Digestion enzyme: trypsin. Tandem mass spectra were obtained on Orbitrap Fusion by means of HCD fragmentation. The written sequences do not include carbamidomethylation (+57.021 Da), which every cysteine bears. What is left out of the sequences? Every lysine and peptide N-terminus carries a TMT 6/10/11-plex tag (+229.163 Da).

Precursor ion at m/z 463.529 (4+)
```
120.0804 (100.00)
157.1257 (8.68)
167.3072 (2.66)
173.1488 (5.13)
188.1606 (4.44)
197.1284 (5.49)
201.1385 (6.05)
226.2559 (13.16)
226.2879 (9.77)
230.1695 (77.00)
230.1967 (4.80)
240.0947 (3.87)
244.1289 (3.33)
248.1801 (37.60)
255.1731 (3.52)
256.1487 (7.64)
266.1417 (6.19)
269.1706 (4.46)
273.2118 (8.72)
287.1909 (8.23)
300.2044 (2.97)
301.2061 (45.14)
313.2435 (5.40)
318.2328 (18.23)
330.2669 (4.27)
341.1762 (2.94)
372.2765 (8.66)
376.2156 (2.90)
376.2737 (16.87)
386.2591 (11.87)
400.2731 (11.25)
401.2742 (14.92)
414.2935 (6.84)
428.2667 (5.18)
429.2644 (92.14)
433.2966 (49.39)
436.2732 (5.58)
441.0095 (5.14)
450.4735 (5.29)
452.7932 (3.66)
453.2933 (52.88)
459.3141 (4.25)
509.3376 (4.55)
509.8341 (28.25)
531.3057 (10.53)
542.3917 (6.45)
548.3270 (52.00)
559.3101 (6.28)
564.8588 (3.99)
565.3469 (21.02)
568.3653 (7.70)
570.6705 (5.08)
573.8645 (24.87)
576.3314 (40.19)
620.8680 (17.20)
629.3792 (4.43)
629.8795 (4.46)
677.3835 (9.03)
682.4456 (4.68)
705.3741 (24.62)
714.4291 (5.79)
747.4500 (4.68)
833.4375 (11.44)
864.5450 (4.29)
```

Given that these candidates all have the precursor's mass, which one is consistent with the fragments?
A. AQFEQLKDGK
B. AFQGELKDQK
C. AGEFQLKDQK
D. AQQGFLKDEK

A

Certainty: 0.99
Interpreted peaks: 120.0804 -> imm F; 230.1695 -> intact tag; 273.2118 -> a1; 301.2061 -> b1; 376.2737 -> y1; 401.2742 -> a2; 429.2644 -> b2; 433.2966 -> y2; 453.2933 -> y4(2+); 509.8341 -> y5(2+); 548.3270 -> y3; 559.3101 -> b3-NH3; 564.8588 -> y6-H2O(2+); 565.3469 -> y6-NH3(2+); 573.8645 -> y6(2+); 576.3314 -> b3; 629.3792 -> y7-H2O(2+); 629.8795 -> y7-H2O(2+) 13C; 677.3835 -> a4; 705.3741 -> b4; 714.4291 -> QLKD internal; 833.4375 -> b5